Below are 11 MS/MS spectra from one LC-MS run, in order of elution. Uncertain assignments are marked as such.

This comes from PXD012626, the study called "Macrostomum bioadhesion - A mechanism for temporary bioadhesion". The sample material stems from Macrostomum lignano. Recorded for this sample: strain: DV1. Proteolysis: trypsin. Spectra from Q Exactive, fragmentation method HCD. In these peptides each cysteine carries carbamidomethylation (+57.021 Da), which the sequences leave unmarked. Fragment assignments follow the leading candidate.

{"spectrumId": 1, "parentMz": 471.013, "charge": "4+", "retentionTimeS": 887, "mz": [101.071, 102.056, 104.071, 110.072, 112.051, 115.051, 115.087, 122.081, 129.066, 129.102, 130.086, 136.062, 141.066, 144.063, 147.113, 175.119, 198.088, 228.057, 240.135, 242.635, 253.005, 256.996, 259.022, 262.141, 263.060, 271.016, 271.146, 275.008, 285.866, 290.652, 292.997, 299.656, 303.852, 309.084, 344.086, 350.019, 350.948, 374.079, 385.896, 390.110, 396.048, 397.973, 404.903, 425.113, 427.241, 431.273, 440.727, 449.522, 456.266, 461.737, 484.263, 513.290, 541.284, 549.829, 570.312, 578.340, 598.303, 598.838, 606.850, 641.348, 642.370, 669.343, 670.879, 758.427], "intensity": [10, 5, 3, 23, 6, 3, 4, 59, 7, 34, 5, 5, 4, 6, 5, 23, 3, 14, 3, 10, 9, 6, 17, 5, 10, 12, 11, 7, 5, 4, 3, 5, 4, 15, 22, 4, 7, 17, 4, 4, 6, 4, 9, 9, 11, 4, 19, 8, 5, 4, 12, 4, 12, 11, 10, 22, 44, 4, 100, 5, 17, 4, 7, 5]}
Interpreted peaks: -
Peptide call: none found

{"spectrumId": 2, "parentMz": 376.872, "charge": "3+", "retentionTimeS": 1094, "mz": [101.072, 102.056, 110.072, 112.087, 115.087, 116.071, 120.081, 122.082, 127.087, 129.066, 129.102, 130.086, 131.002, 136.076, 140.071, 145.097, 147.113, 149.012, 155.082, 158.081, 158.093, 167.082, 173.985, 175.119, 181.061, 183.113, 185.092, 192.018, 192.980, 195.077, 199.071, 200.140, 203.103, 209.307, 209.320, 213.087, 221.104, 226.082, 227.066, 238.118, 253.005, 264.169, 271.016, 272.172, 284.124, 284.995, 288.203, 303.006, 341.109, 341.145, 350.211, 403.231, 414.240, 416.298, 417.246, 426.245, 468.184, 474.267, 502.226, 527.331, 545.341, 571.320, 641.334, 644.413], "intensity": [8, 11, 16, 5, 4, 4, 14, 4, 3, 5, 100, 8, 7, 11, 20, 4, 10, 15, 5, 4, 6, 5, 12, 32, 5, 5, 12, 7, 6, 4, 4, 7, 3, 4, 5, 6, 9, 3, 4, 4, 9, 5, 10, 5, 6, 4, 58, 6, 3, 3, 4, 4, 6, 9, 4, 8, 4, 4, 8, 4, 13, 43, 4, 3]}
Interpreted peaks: [(175.12, "y1 +R"), (288.20, "y2 +L"), (403.23, "y3 +D"), (474.27, "y4 +A"), (571.32, "y5 +P"), (350.21, "y6^2+ +K"), (414.24, "y8^2+ +GA"), (158.09, "y1-NH3"), (213.09, "b2-H2O"), (284.12, "b3-H2O"), (341.15, "b4-H2O"), (102.06, "a1"), (203.10, "a2"), (112.09, "imm R-NH3")]
Peptide call: ETAGAKPADLR - 0.99
Mods: none | Matched intensity: 30% | Bonds covered: 7 of 10 | Residues whose order the peaks leave open: E1-A3, G4-A5

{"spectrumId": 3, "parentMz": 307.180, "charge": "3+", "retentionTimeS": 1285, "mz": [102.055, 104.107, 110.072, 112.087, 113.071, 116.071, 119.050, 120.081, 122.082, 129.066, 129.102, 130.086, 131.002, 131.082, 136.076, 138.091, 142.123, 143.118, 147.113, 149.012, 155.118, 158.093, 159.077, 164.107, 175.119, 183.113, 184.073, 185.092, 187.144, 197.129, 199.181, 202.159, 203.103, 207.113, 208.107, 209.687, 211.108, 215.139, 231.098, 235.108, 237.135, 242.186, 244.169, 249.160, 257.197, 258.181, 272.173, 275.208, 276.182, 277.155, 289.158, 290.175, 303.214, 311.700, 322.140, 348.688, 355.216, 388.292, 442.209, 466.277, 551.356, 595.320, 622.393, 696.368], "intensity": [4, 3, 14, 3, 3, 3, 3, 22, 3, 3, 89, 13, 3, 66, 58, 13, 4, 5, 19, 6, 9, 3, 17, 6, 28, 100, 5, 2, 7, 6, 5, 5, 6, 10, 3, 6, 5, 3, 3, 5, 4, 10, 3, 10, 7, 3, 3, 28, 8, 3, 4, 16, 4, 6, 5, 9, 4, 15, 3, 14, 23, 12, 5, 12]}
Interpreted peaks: [(147.11, "y1 +K"), (275.21, "y2 +K"), (551.36, "y4 +LY"), (276.18, "y4^2+"), (130.09, "y1-NH3"), (257.20, "y2-H2O"), (258.18, "y2-NH3"), (129.10, "a2"), (136.08, "imm Y")]
Peptide call: VGPDLYKK - 0.45

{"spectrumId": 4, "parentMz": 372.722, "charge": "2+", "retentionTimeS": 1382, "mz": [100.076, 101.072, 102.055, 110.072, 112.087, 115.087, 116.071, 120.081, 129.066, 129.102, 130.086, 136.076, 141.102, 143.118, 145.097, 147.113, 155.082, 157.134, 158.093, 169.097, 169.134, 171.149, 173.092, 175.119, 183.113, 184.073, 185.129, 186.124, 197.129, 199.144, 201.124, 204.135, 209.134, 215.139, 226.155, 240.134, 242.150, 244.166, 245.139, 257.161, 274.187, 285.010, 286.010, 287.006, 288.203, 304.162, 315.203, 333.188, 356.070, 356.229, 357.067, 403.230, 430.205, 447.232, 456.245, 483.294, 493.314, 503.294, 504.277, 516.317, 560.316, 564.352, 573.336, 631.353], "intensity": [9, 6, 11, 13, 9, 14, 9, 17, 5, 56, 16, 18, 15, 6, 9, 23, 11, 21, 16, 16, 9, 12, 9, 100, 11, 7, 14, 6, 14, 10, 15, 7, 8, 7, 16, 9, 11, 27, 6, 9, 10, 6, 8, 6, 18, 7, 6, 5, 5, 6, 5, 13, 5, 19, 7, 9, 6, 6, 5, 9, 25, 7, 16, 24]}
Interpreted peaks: [(175.12, "y1 +R"), (333.19, "y3 +TG"), (447.23, "y4 +N"), (560.32, "y5 +I"), (631.35, "y6 +A"), (185.13, "b2 +IA"), (158.09, "y1-NH3"), (430.21, "y4-NH3"), (157.13, "a2"), (112.09, "imm R-NH3")]
Peptide call: IAINTGR - 0.85
Mods: none | Matched intensity: 28% | Bonds covered: 5 of 6 | Residues whose order the peaks leave open: T5-G6

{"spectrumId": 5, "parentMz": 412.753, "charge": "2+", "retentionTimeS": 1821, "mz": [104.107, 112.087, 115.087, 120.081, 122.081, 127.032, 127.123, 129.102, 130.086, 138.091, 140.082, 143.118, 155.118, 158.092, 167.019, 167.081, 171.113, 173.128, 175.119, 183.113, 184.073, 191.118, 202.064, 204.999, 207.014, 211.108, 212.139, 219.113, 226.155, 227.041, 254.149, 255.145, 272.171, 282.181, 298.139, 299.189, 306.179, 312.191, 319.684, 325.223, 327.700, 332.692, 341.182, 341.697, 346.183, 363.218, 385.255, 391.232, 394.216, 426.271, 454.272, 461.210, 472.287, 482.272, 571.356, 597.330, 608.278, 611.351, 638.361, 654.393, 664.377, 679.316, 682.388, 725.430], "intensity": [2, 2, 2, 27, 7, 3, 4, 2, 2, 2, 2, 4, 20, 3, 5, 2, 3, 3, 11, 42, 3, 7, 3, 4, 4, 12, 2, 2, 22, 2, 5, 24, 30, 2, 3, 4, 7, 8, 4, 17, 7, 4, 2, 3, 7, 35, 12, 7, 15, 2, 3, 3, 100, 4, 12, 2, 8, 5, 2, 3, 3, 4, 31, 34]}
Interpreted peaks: [(175.12, "y1 +R"), (272.17, "y2 +P"), (282.18, "b3 +LAP"), (158.09, "y1-NH3"), (255.15, "y2-NH3"), (112.09, "imm R-NH3")]
Peptide call: LAPTVAPR - 0.15 / VKDPPLR - 0.15

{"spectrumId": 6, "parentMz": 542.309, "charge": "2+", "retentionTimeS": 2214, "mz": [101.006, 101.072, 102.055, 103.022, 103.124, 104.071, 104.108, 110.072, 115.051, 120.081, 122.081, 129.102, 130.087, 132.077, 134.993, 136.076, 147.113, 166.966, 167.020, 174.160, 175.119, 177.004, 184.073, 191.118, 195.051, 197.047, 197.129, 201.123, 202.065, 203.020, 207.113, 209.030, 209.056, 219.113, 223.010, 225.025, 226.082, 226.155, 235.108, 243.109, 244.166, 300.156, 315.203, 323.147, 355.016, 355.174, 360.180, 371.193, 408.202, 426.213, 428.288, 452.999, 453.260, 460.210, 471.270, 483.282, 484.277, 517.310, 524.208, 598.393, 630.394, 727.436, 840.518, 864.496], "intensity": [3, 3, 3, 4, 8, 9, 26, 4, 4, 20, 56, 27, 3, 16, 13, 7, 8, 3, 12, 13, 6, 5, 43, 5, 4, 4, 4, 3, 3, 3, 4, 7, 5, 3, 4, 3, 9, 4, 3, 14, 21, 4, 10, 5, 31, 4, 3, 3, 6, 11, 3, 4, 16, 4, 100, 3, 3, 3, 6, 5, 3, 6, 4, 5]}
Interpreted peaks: -
Peptide call: not identified
A peptide near this m/z would explain some peaks: NQLEGIIAPK (2+, m/z 541.81): y1 147.11, b2 243.11, y2 244.17, y3 315.20, y4 428.29, y6 598.39, y7 727.44, y8 840.52

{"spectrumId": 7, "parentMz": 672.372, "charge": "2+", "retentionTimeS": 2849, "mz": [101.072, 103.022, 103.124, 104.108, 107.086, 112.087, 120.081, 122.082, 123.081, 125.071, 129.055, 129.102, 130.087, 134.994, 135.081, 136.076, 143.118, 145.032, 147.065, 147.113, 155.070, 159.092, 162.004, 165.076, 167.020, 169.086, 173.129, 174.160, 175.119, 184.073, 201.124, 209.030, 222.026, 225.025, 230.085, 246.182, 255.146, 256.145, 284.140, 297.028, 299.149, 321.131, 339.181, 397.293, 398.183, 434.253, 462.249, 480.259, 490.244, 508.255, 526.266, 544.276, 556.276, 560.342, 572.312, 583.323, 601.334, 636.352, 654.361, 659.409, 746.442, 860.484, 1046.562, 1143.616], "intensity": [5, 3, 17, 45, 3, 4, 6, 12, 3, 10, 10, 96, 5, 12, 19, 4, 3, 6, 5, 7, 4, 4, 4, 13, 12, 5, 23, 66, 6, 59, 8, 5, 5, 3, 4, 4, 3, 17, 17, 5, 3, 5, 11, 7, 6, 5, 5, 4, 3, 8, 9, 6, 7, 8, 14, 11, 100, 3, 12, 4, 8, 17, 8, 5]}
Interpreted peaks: -
Peptide call: no confident match

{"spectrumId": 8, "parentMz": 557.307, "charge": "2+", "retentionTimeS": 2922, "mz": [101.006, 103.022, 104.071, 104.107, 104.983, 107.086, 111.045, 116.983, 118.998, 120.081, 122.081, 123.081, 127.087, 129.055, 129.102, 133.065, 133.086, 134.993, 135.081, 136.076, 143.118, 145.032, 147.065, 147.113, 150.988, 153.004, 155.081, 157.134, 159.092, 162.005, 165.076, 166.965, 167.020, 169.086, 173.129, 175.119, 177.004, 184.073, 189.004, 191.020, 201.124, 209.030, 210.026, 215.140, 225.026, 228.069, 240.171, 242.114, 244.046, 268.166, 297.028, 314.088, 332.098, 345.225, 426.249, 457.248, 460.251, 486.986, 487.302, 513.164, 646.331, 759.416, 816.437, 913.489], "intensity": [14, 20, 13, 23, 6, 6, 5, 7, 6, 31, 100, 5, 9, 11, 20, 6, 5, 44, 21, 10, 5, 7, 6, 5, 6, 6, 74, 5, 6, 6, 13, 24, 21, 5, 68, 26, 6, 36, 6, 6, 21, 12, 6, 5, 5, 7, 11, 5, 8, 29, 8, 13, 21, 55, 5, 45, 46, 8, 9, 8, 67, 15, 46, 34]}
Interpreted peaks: -
Peptide call: no reliable match

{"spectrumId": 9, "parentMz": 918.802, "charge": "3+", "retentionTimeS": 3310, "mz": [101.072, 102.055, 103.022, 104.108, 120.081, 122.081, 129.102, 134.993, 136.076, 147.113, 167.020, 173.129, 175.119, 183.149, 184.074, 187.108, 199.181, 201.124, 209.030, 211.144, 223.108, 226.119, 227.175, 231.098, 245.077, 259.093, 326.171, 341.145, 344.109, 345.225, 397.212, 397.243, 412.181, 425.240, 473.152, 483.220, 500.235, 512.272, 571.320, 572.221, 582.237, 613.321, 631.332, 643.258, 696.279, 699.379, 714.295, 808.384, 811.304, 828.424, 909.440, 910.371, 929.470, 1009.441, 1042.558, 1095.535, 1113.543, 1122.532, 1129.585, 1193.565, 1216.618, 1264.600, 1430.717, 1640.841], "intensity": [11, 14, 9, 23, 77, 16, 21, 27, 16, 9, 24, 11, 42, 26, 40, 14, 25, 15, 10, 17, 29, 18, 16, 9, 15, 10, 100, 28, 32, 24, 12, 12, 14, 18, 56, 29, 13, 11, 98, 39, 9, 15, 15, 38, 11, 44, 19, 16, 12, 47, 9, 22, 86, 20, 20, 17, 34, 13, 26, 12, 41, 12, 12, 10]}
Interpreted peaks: -
Peptide call: none found
A peptide near this m/z would explain some peaks: LLSSETPQDAAPIDVSSLTEQPEGIR (3+, m/z 918.47): y1 175.12, b2 227.18, y3 345.23, y5 571.32, b6 631.33, y6 699.38, y7 828.42, y8 929.47, y9 1042.56, b11 1113.54, y10 1129.59, y11 1216.62, y13 1430.72, y15 1640.84

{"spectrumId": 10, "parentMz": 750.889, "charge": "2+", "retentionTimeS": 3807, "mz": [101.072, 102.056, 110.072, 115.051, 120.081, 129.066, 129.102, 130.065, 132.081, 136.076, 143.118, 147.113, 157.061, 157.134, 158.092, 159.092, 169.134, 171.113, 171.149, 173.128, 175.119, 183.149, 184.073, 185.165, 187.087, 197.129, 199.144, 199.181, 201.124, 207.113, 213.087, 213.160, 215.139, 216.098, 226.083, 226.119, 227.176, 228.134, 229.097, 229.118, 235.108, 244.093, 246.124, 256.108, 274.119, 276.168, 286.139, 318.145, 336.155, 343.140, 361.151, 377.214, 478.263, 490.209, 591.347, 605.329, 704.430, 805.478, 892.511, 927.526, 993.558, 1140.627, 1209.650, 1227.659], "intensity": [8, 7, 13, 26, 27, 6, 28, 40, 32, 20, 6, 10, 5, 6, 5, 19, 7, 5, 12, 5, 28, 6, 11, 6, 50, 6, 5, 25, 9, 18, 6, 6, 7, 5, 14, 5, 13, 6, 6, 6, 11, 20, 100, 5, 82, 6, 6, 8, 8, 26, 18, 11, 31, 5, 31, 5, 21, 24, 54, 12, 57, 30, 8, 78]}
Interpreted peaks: -
Peptide call: no confident match

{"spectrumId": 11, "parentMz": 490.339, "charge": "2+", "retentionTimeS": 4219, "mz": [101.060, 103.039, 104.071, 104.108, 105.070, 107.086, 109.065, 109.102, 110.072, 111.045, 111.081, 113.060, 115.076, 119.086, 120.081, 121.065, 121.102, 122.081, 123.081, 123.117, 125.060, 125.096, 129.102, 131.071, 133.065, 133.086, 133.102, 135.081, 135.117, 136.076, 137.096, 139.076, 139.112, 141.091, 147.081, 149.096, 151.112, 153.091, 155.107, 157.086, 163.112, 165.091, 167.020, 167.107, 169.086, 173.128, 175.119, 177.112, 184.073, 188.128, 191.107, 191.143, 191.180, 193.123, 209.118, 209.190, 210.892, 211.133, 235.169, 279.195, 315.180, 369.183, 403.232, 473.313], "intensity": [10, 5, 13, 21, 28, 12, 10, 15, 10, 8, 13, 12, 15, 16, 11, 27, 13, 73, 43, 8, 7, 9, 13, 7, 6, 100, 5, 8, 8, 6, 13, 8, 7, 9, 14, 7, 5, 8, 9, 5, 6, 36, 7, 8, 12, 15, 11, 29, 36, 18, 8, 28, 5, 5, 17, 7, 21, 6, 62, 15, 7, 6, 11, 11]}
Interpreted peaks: -
Peptide call: no reliable match